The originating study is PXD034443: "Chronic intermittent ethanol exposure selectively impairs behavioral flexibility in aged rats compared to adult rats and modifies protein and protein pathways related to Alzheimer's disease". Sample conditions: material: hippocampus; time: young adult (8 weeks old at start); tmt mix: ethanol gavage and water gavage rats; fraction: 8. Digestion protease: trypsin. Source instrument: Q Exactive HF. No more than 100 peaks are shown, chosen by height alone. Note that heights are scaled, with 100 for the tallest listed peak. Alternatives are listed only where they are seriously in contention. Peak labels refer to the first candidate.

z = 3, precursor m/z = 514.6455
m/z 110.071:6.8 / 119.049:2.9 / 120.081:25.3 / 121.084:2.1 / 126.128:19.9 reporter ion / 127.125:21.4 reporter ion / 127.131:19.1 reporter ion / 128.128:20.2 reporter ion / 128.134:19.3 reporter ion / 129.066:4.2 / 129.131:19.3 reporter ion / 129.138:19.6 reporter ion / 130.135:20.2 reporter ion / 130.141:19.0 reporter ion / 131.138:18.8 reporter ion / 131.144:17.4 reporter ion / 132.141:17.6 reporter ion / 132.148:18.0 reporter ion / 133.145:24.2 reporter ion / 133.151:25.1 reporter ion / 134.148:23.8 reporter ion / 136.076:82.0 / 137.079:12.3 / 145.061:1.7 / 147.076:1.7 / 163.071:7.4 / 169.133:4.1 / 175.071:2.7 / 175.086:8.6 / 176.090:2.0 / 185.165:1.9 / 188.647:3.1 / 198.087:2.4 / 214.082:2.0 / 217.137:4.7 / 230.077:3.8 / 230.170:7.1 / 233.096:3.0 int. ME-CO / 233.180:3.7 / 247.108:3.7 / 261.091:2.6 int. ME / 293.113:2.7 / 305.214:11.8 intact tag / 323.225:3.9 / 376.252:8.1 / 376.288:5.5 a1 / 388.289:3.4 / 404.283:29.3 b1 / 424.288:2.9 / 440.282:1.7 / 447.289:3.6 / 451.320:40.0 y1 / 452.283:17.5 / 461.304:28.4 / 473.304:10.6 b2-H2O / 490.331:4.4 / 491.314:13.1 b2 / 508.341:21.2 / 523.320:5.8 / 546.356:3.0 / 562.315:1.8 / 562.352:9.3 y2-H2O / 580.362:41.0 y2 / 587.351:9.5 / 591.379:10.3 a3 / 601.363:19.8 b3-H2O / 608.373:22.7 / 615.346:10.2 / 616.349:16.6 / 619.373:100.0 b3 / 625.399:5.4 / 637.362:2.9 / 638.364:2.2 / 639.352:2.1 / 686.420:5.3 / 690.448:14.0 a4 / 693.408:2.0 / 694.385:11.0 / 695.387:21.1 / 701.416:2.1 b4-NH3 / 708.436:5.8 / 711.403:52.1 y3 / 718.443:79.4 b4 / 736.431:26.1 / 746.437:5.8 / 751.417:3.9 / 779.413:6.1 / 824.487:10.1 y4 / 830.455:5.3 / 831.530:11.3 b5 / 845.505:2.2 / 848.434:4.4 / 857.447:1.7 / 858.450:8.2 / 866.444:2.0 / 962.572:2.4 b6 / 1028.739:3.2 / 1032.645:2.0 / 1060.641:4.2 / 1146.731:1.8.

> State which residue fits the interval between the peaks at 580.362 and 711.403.
That is a gap of 131.041, so it matches methionine (M) (residue mass 131.040).

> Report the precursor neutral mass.
1540.915 Da [(m/z − 1.00728) × 3].

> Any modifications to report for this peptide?
Yes. On the peptide: a TMTpro tag on the N-terminus and a TMTpro tag on K8.

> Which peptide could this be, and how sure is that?
[TMTpro]-VSQVIMEK[TMTpro]
Confidence: near certain, 99%

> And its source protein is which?
PC4 and SFRS1-interacting protein (Psip1, Q812D1), residues 406 to 413.